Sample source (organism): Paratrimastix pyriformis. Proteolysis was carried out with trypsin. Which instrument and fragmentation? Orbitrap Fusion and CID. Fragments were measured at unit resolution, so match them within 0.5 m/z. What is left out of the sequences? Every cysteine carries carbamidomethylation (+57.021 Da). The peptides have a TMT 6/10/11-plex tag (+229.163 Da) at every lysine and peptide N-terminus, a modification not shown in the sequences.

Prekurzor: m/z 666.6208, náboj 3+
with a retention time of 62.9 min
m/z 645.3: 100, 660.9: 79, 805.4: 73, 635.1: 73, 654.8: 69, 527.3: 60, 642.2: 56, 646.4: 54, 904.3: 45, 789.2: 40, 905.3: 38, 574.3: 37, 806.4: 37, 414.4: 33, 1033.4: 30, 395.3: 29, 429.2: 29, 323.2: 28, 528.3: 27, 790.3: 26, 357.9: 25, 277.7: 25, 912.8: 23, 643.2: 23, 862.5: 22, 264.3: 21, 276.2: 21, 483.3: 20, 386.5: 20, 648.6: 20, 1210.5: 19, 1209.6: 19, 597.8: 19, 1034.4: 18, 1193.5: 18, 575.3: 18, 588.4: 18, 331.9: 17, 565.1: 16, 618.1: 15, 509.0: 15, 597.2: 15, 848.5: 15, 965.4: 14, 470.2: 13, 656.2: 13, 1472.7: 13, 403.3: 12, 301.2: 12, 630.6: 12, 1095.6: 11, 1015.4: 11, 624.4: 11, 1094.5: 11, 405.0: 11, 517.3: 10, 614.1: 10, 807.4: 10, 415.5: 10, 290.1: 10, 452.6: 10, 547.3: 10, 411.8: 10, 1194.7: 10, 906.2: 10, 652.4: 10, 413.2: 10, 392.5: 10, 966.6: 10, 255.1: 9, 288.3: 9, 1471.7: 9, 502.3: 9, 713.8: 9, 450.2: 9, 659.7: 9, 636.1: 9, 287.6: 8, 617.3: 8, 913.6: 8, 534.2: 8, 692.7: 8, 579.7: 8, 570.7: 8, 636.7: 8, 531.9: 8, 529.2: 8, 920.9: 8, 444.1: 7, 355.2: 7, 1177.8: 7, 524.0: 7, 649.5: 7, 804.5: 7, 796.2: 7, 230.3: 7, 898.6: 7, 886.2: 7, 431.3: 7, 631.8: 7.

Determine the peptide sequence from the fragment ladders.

A precursor at m/z 666.6208 with charge 3+ means a neutral mass of 1996.841 Da.

y series read C-terminus first; origin at water plus a proton (19.018):
y2 276.2: +257.2 = a gap consistent with A + W, or C(+57.02) + P, or E + Q, or R + T
y3 413.2: +137.0 = H
y4 470.2: +57.0 = G
y5 527.3: +57.1 = G
y6 642.2: +114.9 = D
y7 789.2: +147.0 = F
y8 904.3: +115.1 = D
y9 1033.4: +129.1 = E
y10 1193.5: +160.1 = C(+57.02)
From the last y ion to the whole peptide (MH+): 804.3 = unidentified residues

b fragments, read from the N-terminus, starting with one proton (1.007):
b1 301.2: +300.2 = A with the terminal +229.16
b2 414.4: +113.2 = L/I
b3 574.3: +159.9 = C(+57.02)
b4 645.3: +71.0 = A
b5 805.4: +160.1 = C(+57.02)
b6 965.4: +160.0 = C(+57.02)
b7 1094.5: +129.1 = E
b8 1209.6: +115.1 = D
b10 1471.7: +262.1 = a gap consistent with D + F, or D + M(+15.99), or M + M, or V + Y

Reading, N- to C-terminus: ALCACCEDFDGGH<gap 257.2> (unresolved stretches are given as masses). Each L may be isoleucine.

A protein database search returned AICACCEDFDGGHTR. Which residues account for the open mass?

Gap 257.2 -> TR (257.149)
The whole peptide comes to 1996.839 Da, against 1996.841 measured.

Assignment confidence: 0.99
Interpreted peaks: 645.3 is b4, 660.9 is parent-H2O+++, 805.4 is b5, 527.3 is y5, 642.2 is y6, 646.4 is b4 13C, 904.3 is y8, 789.2 is y7, 574.3 is b3, 806.4 is b5 13C, 414.4 is b2, 1033.4 is y9, 395.3 is y7++, 528.3 is y5 13C, 790.3 is y7 13C, 912.8 is b14++, 643.2 is y6 13C, 276.2 is y2, 1209.6 is b8, 1034.4 is y9 13C, 1193.5 is y10, 575.3 is b3 13C, 597.2 is y10++, 965.4 is b6, 470.2 is y4, 301.2 is b1, 1094.5 is b7, 517.3 is y9++, 415.5 is b2 13C, 452.6 is y8++, 1194.7 is y10 13C, 413.2 is y3, 966.6 is b6 13C, 1471.7 is b10